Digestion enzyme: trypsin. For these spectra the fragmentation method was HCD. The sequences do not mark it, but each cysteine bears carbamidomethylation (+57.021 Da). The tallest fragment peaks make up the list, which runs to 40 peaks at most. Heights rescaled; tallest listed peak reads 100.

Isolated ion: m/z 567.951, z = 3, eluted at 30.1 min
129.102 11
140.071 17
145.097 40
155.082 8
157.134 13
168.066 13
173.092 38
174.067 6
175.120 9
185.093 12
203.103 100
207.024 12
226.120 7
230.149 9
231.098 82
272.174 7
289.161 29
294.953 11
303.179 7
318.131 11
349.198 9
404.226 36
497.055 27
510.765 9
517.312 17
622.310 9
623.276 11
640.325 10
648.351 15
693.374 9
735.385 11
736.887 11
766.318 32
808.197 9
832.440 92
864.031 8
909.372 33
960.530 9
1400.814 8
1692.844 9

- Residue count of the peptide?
  Its length is 14 residues.

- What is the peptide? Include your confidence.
  TESWHTKPSMLTQR, probability 0.99

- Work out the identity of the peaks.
  y1 (175.12), int PS (185.09), a2 (203.10), int TK (230.15), b2 (231.10), y2 (303.18), b3 (318.13), y3 (404.23), y4 (517.31), y5 (648.35), y6 (735.39), y7 (832.44), y8 (960.53)